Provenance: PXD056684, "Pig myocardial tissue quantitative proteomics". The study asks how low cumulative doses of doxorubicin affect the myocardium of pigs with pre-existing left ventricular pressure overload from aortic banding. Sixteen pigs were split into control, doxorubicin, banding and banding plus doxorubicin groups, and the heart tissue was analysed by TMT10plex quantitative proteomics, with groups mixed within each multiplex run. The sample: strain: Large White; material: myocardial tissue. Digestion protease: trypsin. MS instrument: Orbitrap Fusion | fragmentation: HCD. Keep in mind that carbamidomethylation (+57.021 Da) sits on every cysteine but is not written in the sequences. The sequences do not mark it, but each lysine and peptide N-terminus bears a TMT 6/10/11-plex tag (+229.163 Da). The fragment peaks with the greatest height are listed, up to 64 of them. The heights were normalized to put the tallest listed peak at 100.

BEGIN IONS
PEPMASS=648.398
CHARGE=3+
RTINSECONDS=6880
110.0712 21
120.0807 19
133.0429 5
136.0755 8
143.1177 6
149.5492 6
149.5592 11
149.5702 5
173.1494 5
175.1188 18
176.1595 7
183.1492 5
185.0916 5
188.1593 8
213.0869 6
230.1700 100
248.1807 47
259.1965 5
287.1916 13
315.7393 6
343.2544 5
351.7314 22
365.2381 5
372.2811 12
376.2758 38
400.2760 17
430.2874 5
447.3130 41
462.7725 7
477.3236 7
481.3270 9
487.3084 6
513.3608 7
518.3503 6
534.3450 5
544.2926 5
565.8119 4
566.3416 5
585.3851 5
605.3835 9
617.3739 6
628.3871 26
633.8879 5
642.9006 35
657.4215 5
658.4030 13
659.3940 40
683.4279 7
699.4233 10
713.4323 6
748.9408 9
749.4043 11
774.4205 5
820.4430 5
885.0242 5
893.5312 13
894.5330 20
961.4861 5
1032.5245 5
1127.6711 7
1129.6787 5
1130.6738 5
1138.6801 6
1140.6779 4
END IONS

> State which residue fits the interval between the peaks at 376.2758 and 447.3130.
gap=71.0372; residue=alanine (A); residue mass=71.0371

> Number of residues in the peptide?
It contains 12 residues.

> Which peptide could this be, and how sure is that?
GIIN[Deamidated]AIKDPDAK
ID confidence: 99%

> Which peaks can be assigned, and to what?
y1 (376.2758), y2 (447.3130), y4 (659.3940), y5 (774.4205), y6++ (566.3416), y8++ (658.4030), b1 (287.1916), b2 (400.2760), b3 (513.3608), b4 (628.3871), b5 (699.4233), b7++ (585.3851), b8++ (642.9006), b10++ (748.9408), y2-NH3 (430.2874), a1 (259.1965), a2 (372.2811), internal IKDP (683.4279), cleaved tag (230.1700)

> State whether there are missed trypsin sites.
The chain stayed uncut after K7, which makes 1.